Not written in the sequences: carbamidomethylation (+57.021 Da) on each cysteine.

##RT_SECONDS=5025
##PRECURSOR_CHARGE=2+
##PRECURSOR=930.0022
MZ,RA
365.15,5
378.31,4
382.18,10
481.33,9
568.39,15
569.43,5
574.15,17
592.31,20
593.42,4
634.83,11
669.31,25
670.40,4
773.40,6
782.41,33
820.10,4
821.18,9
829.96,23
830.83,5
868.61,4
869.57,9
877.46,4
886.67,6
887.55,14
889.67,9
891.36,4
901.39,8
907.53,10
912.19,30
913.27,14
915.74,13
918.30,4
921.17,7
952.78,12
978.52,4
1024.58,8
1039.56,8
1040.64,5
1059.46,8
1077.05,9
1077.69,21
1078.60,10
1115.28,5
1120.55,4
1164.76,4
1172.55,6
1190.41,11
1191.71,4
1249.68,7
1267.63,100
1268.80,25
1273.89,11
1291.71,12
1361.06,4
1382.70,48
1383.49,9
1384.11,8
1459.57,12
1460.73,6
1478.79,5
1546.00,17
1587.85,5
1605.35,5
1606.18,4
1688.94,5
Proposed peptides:
  VTLYDPMSGILTSVQTK(+6.02): 99%
Calculated mass: 1857.9853 Da; Precursor mass error: +2.4 ppm; Intensity explained: 72%; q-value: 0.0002; From protein: E3 ubiquitin-protein ligase NEDD4 (Nedd4, P46935); Species: Mus musculus; Neutral mass: 1857.990 Da; Order taken from the database: V1-T2, P6-M7, G9-I10, Q15-K17
Assignments:
- 365.15: y3-NH3
- 382.18: y3
- 481.33: y4
- 568.39: y5
- 569.43: y5 M+1
- 574.15: b5-H2O
- 592.31: b5
- 593.42: b5 M+1
- 634.83: y12(2+)
- 669.31: y6
- 670.40: y6 M+1
- 773.40: y14(2+)
- 782.41: y7
- 821.18: y15-H2O(2+)
- 829.96: y15(2+)
- 877.46: y8-H2O
- 907.53: b8
- 921.17: precursor-H2O(2+)
- 952.78: y9
- 1039.56: y10
- 1040.64: y10 M+1
- 1059.46: b10-H2O
- 1077.69: b10
- 1078.60: b10 M+1
- 1172.55: b11-H2O
- 1190.41: b11
- 1249.68: y12-H2O
- 1267.63: y12
- 1268.80: y12 M+1
- 1291.71: b12
- 1382.70: y13
- 1459.57: b14-H2O
- 1460.73: b14-H2O M+1
- 1546.00: y14
- 1587.85: b15-H2O
- 1688.94: b16-H2O

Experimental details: Sample: Mus musculus. Digestion protease: trypsin. The peptides were measured on LTQ Orbitrap. Fragment m/z values are accurate only to about 0.5.